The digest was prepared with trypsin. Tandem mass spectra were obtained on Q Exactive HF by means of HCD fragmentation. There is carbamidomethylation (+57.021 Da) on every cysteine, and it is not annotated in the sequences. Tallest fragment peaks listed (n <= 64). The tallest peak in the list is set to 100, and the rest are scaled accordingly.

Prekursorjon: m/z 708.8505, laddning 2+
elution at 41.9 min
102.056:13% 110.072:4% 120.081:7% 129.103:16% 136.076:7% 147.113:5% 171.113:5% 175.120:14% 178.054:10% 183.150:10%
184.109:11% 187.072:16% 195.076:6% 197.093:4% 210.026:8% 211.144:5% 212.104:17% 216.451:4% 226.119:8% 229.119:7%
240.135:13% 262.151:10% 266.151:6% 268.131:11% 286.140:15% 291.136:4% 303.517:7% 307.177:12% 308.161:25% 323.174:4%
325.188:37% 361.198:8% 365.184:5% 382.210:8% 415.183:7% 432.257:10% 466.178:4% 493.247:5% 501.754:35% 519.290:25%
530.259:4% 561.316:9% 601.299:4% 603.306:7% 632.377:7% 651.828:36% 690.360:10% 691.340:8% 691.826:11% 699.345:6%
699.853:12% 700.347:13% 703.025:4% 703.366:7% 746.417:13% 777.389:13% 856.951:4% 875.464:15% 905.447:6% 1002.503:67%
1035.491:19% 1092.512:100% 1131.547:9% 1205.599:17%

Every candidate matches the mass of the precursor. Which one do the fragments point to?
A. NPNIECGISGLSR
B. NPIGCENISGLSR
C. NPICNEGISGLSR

The answer is B, NPIGCENISGLSR. Matched fragment ions of the b and y series: 9 for A, 15 for B and 11 for C.

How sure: very high
Ion assignments:
175.120,y1
262.151,y2
432.257,y4
519.290,y5
632.377,y6
746.417,y7
875.464,y8
1035.491,y9
1092.512,y10
1205.599,y11
603.306,y11^2
651.828,y12^2
212.104,b2
325.188,b3
382.210,b4
195.076,b2-NH3
307.177,b3-H2O
308.161,b3-NH3
365.184,b4-NH3
184.109,a2
171.113,internal-IG
183.150,internal-PI-CO
211.144,internal-PI
102.056,imm E